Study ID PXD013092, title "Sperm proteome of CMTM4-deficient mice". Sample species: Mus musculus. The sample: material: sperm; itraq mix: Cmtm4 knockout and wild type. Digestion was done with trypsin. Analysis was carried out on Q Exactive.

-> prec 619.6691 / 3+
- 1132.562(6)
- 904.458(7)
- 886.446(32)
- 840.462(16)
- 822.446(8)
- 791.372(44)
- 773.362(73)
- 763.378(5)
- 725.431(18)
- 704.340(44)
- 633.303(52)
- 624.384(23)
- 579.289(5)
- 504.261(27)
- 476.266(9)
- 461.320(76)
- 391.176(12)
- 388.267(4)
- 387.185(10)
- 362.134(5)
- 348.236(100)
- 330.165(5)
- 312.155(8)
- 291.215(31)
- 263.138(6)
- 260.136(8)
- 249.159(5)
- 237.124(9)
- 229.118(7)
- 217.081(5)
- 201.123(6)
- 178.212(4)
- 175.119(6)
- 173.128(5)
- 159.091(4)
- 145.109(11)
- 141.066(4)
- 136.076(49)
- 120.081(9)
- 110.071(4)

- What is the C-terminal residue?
  It is lysine (K).

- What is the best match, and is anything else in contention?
  - [+144.1021]-DMLEASILDTYLGK[+144.1021]	0.99

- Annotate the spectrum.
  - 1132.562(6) b9
- 904.458(7) b7
- 886.446(32) b7-H2O
- 840.462(16) y6
- 822.446(8) y6-H2O
- 791.372(44) b6
- 773.362(73) b6-H2O
- 763.378(5) a6
- 725.431(18) y5
- 704.340(44) b5
- 633.303(52) b4
- 624.384(23) y4
- 579.289(5) ?
- 504.261(27) b3
- 476.266(9) a3
- 461.320(76) y3
- 391.176(12) b2
- 388.267(4) ?
- 387.185(10) ?
- 362.134(5) ?
- 348.236(100) y2
- 330.165(5) internal LDT
- 312.155(8) internal LDT-H2O
- 291.215(31) y1
- 263.138(6) ?
- 260.136(8) b1
- 249.159(5) ?
- 237.124(9) ?
- 229.118(7) internal LD
- 217.081(5) internal DT
- 201.123(6) internal SI
- 178.212(4) ?
- 175.119(6) ?
- 173.128(5) internal SI-CO
- 159.091(4) ?
- 145.109(11) tag ion
- 141.066(4) ?
- 136.076(49) imm. Y
- 120.081(9) ?
- 110.071(4) ?

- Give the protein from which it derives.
  T-complex protein 1 subunit theta (Cct8, P42932), residues 491 to 504 (shared; other genes: 1).